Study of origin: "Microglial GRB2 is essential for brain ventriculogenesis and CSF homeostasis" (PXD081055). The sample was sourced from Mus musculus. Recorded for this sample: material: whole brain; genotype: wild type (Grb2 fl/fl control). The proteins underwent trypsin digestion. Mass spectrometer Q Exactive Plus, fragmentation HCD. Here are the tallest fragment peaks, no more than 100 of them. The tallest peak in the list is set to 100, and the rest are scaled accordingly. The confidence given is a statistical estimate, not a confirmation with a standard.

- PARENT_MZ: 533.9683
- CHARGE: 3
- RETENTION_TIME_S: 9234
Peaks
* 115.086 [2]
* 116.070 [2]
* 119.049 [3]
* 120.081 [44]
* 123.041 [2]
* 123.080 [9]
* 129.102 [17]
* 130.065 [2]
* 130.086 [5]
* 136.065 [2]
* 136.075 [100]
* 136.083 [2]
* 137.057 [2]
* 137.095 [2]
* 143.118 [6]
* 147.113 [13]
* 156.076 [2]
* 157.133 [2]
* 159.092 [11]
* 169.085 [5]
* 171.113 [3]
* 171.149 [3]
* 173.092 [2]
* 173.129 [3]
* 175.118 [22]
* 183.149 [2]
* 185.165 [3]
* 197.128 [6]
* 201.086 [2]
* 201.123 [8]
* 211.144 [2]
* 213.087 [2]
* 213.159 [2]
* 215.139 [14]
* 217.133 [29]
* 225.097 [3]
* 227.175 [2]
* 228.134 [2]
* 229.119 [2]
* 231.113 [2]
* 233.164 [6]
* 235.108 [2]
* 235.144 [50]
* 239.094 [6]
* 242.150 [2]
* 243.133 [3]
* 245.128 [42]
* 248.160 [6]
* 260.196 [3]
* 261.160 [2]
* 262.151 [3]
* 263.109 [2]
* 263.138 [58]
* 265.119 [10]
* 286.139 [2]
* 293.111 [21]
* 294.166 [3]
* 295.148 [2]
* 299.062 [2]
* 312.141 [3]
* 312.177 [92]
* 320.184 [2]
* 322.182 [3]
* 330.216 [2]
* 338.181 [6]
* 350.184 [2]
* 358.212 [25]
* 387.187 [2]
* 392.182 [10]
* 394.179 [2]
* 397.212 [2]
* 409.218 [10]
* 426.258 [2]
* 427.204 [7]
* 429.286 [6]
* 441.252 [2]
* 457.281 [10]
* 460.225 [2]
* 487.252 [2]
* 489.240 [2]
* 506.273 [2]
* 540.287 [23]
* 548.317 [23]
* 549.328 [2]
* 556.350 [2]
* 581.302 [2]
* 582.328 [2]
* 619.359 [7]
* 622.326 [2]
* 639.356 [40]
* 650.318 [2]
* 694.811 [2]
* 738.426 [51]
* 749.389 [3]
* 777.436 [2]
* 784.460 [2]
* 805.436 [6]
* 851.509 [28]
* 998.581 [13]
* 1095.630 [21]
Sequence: VYELPFIVVLDHR
Match probability: 99%
PTMs: none | Molecular formula: C77H118N18O19 | Calculated mass: 1598.8821 Da | Mass error: +0.6 ppm | Intensity explained: 75% | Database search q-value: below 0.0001 | Protein match: Diacylglycerol lipase-beta (Daglb, Q91WC9) | Residues: 353-365 | Neutral mass: 1598.883 Da
Peak identities: Y immonium = 136.08, y2 = 312.18, b2 = 263.14, y6 = 738.43, a2 = 235.14, F immonium = 120.08, b2-H2O = 245.13, y5 = 639.36, y7 = 851.51, internal-LPF = 358.21, y4 = 540.29, y9^2 = 548.32, y1 = 175.12, y9 = 1095.63, internal-YE = 293.11, internal-EL-CO = 215.14, y8 = 998.58, internal-PFIV = 457.28, internal-YE-CO = 265.12, b3 = 392.18, internal-LD-CO = 201.12, y3 = 427.20, internal-FI-CO = 233.16, internal-EL = 243.13, internal-IV-CO = 185.17, b6 = 749.39, y2-H2O = 294.17, internal-FI = 261.16, b4-H2O = 487.25, internal-LP-CO = 183.15, internal-IV = 213.16, y2-NH3 = 295.15, y5-NH3 = 622.33, y7^2 = 426.26, internal-PFIVV = 556.35, internal-LD = 229.12, internal-LP = 211.14, y5^2 = 320.18